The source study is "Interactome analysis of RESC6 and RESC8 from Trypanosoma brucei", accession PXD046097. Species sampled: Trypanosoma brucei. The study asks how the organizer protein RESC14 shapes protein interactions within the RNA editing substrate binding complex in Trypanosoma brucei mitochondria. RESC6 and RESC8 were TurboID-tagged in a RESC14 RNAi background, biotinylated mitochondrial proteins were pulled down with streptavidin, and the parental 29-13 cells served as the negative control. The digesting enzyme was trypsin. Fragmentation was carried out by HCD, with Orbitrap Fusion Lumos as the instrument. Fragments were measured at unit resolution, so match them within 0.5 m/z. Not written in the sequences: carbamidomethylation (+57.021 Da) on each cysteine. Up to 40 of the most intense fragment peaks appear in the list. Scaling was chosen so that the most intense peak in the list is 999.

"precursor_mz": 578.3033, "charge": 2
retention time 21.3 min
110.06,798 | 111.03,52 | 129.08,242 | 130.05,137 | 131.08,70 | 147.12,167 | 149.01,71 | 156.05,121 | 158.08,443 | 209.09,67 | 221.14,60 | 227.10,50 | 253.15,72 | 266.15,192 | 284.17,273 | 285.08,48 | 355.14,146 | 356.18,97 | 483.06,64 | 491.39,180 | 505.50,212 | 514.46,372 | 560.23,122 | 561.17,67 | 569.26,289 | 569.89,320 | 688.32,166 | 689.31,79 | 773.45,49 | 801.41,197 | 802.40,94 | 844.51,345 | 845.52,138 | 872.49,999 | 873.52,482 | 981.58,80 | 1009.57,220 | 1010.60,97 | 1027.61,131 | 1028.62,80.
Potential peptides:
1. LRCEELAHK - 0.99
Modifications: only the fixed ones
Calculated monoisotopic mass: 1154.5866 Da
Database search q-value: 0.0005
Source protein: PROP1-like PPR domain-containing protein (TB927.1.2990, Q4GYS4)
Location: 372-380
Precursor neutral mass: 1154.592 Da
Ion assignments: y1 147.12, y2 284.17, y3 355.14, b5 688.32, b6 801.41, b7 872.49, b8 1009.57, b8(2+) 505.50, y1-H2O 129.08, y2-H2O 266.15, b2-NH3 253.15, a6 773.45, a8 981.58, prec-H2O(2+) 569.26, Imm-H 110.06, b5 isotope 689.31, b6 isotope 802.40, b7 isotope 873.52, b8 isotope 1010.60